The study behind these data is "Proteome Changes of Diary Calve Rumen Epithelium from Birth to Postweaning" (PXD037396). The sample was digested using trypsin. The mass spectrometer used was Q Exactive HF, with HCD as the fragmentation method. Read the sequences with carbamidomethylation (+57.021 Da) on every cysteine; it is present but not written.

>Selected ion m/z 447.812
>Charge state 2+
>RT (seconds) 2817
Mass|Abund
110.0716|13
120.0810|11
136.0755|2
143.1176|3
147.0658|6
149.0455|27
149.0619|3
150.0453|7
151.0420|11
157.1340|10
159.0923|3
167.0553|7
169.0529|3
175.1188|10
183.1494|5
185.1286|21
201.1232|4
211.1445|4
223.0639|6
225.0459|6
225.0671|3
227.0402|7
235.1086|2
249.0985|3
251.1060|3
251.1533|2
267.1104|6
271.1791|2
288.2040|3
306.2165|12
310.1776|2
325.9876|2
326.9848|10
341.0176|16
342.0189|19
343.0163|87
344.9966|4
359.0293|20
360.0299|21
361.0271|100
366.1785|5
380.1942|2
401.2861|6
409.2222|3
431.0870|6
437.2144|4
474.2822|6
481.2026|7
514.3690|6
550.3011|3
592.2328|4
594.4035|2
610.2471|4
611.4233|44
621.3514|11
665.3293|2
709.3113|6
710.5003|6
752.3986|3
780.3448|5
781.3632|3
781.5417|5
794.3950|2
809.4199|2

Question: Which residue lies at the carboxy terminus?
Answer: Arginine, R.

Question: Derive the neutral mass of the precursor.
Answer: 893.609 Da, obtained as 2 × (m/z − 1.00728).

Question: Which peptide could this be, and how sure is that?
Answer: LAVPIILR
Conf.: 0.99

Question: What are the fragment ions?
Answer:
157.1340  a2
175.1188  y1
185.1286  b2
271.1791  y2-NH3
288.2040  y2
306.2165  y5++
401.2861  y3
514.3690  y4
594.4035  y5-NH3
611.4233  y5
710.5003  y6
781.5417  y7

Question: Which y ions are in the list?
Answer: y1, y2, y3, y4, y5, y6 and y7.